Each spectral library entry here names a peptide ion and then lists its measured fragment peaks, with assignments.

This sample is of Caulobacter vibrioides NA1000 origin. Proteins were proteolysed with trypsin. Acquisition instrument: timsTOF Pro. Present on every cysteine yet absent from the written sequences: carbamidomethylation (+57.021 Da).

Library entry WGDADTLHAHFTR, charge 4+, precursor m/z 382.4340
199.085 12
223.155 14
244.106 16 b2
265.092 10
276.163 11 y2
284.162 12
288.122 10
302.605 19
306.155 12
308.170 10
333.168 10
342.192 12
352.204 10
360.689 10
367.156 10
374.221 14
375.690 11 y6-H2O²⁺
384.696 11 y6²⁺
385.201 27
389.195 10
397.158 25
401.674 12
404.195 11
406.161 10
406.203 11 y3-NH3
406.216 18
423.235 100 y3
498.223 13
510.206 10
538.275 10
540.272 11 y9-H2O²⁺
553.243 13
557.284 11
560.293 27 y4
614.307 20 y5-NH3
631.333 87 y5
632.355 10
641.316 16
769.390 14
881.469 18 y7
Posterior probability: 99%

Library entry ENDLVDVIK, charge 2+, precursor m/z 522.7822
248.146 5
260.062 5
260.193 5 y2
295.096 6
314.170 19 int VDV
324.082 14
328.183 11 int DLV
341.109 29 b3-H2O
359.267 6 y3
363.228 6
369.204 5
384.227 5
391.164 25
401.744 5
409.171 19
425.196 6
426.198 36
427.175 7
427.255 14 int LVDV
429.206 5
443.215 23 int DLVD
454.189 6 b4-H2O
474.274 8
474.288 52 y4
493.209 5
508.242 8
528.237 6
543.339 5
553.262 16 b5-H2O
557.294 5
573.360 100 y5
643.979 9
663.365 5
668.295 5 b6-H2O
686.445 25 y6
746.386 6
801.469 40 y7
818.454 8
915.534 9
926.503 5
Posterior probability: 99%

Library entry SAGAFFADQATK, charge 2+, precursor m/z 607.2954
208.116 8
220.113 9
276.129 10
295.142 12 int FF
300.136 13
333.125 23
345.125 11
386.217 9
388.211 9
389.185 9
396.192 11
406.209 34
408.228 19
447.256 10 y4
462.196 12 int FADQ
476.217 9
477.694 8
487.224 10
520.217 10
528.262 9 y10²⁺
537.243 18
553.280 9
562.283 15 y5
582.266 11
633.324 28 y6
638.291 23
742.256 9
780.388 100 y7
785.365 26
807.473 12
909.436 30
927.458 31 y8
929.460 15
980.472 27
981.444 15
998.476 15
998.497 16 y9
1015.424 16
1055.520 27 y10
1212.574 19
Posterior probability: 99%

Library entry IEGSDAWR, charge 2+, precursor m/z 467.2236
215.140 10 a2
216.107 3
235.118 4
270.107 5
337.582 4
344.166 6
344.175 4 y2-NH3
347.220 4
348.168 3
353.170 5
367.682 4
371.176 3
383.666 4
398.168 3
399.633 4
413.806 3
419.187 4
423.712 4
431.821 3
432.236 9 y3
441.181 5
449.217 4
515.920 5
526.270 4
547.270 3 y4
548.269 13
573.294 10
594.626 4
600.262 4
611.144 4
617.270 3 y5-NH3
626.265 5
634.298 4 y5
646.301 4
691.319 100 y6
721.326 4
736.361 4
802.350 8 y7-H2O
820.328 4
820.357 54 y7
Posterior probability: 99%

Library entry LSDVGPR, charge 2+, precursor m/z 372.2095
203.132 17
240.114 10
244.213 7
252.563 3
255.142 16 y2-NH3
276.168 14
312.150 18
312.164 14 y3-NH3
314.187 5
316.149 11 b3
329.188 10 y3
330.189 13
330.987 10
337.210 16
370.246 13
389.251 13
395.203 20
403.230 12
404.131 15
428.261 19 y4
448.231 17
449.647 7
450.255 14
485.213 11
485.286 14
488.235 12
504.277 21
512.204 11
533.297 6
536.245 9
543.288 29 y5
560.301 11
563.251 5
600.309 4
618.337 7
618.372 8
629.352 10
630.316 100 y6
630.336 25
716.413 14
Posterior probability: 90%